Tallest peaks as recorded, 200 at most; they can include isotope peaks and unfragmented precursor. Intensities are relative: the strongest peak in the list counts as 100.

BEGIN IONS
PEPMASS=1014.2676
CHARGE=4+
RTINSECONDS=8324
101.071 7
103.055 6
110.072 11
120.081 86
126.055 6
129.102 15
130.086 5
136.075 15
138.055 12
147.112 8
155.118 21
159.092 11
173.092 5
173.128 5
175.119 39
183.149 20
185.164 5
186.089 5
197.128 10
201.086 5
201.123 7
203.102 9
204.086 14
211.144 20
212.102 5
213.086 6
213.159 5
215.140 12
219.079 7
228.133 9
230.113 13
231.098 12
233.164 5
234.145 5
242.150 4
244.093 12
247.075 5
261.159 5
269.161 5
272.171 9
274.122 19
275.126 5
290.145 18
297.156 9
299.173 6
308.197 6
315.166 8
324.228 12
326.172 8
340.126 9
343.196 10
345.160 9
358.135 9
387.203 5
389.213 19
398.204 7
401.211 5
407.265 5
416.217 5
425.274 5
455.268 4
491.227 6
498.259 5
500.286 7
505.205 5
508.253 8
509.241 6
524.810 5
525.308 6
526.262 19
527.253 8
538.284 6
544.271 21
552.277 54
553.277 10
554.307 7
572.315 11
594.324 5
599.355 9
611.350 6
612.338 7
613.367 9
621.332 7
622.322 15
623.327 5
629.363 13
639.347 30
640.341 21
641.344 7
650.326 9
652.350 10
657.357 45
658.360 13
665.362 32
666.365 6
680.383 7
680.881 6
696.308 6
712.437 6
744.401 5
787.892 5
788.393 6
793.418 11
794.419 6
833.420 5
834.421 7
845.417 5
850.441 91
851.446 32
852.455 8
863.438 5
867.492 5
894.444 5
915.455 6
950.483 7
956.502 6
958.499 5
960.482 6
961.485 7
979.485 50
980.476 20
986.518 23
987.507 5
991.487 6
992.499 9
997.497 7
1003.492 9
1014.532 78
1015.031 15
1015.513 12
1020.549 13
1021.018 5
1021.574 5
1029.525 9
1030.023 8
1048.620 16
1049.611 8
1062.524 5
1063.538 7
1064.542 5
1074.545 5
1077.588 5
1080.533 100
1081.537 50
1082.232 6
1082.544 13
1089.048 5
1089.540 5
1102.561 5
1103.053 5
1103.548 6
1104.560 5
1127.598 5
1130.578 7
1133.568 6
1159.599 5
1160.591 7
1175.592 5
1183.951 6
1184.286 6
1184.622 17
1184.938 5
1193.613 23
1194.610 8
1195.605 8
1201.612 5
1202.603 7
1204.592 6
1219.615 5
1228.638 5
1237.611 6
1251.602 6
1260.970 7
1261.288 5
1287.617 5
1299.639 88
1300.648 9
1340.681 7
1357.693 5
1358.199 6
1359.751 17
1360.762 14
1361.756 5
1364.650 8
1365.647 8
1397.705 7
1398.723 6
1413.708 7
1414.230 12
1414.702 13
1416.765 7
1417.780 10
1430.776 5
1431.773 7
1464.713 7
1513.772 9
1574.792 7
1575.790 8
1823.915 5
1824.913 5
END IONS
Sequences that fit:
  GGSITQIPILTM[+15.9949]PNDDITHPIPDLTGFITEGQIYVDR (90%)
Mods: oxidation on M12
Chemical formula: C180H285N45O59S
Error: +0.2 ppm
Explained intensity: 53%
Neutral mass: 4053.041 Da
Order taken from the database: G1-I4, P8-I9, L10-M12, P13-I21, P22-T25
Annotation: 101.071 [Imm-Q], 110.072 [Imm-H], 120.081 [Imm-F], 136.075 [Imm-Y], 173.128 [internal-SI-CO], 175.119 [y1], 183.149 [internal-IP-CO], 186.089 [internal-GQ], 197.128 [internal-IT-H2O], 201.123 [internal-SI], 203.102 [internal-TE-CO], 211.144 [internal-IP], 212.102 [internal-PN], 213.086 [internal-PD], 215.140 [internal-IT], 230.113 [internal-TQ], 231.098 [internal-TE], 233.164 [internal-FI-CO], 242.150 [internal-QI], 261.159 [internal-FI], 290.145 [y2], 297.156 [b4-H2O], 299.173 [internal-GQI], 308.197 [internal-PIP], 315.166 [b4], 324.228 [internal-IPI], 326.172 [internal-IPD], 343.196 [internal-ITQ], 389.213 [y3], 398.204 [b5-H2O], 416.217 [b5], 425.274 [internal-PILT], 526.262 [b6-H2O], 544.271 [b6], 552.277 [y4], 553.277 [y4 isotope], 629.363 [a7], 639.347 [b7-H2O], 657.357 [b7], 658.360 [b7 isotope], 665.362 [y5], 666.365 [y5 isotope], 793.418 [y6], 794.419 [y6 isotope], 833.420 [y7-NH3], 850.441 [y7], 851.446 [y7 isotope], 852.455 [y7 2nd isotope], 867.492 [b9], 960.482 [y17-NH3++], 979.485 [y8], 1062.524 [y9-H2O], 1080.533 [y9], 1081.537 [y9 isotope], 1082.544 [y9 2nd isotope], 1175.592 [y10-H2O], 1184.622 [y21-NH3++], 1193.613 [y10], 1194.610 [y10 isotope], 1195.605 [y10 2nd isotope], 1299.639 [y23-NH3++], 1340.681 [y11], 1357.693 [b26++], 1358.199 [b26++ isotope], 1397.705 [y12], 1413.708 [y25++], 1823.915 [y16], 1824.913 [y16 isotope]

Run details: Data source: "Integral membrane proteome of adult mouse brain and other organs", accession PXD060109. Sample origin: Mus musculus. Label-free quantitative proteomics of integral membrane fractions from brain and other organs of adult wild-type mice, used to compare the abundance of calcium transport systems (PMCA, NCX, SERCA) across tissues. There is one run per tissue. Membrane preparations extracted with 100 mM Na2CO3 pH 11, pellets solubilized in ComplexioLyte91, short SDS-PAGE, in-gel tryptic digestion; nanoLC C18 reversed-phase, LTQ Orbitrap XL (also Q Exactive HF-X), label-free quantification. Sample conditions: genotype: wild type; material: kidney; extract: integral membrane fraction (carbonate-extracted); time: adult. The protein sample was treated with trypsin for digestion.